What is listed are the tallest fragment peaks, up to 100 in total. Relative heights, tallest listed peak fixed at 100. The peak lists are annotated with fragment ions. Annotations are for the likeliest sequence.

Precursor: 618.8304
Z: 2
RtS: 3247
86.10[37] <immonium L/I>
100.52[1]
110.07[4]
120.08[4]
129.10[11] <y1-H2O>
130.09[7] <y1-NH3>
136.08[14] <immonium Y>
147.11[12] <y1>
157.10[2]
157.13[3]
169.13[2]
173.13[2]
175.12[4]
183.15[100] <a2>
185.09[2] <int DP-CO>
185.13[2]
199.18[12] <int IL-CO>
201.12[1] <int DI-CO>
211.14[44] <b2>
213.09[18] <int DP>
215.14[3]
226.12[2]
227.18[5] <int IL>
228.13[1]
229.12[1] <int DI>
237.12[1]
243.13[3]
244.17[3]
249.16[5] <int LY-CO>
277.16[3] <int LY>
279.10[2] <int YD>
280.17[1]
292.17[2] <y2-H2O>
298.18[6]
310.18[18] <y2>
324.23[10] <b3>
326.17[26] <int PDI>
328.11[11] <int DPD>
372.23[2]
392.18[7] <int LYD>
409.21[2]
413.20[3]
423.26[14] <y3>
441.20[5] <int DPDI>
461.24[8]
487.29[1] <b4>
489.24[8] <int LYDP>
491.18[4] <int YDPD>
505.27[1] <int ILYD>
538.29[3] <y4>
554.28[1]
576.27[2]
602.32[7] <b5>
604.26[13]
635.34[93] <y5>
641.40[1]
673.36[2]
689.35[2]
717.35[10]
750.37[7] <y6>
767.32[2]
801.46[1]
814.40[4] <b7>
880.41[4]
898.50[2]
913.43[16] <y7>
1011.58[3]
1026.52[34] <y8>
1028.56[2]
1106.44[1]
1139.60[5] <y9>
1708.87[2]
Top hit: PILYDPDIYK, probability 99%
Modifications: none
Formula: C60H89N11O17
Matched intensity: 84%
Backbone bonds with an ion: 9 of 9
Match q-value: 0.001
Protein: (R)-2-hydroxyglutaryl-CoA dehydratase subunit beta (hgdB, A0A0B7GRP3)
Location: 296-305
Neutral mass: 1235.646 Da
Termini: one end was not made by the enzyme
Residues the ladder does not order: none

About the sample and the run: Sample conditions: organism: Treponema phagedenis; material: cell pellet. Peptides were produced with trypsin as the protease. These spectra were measured on Q Exactive.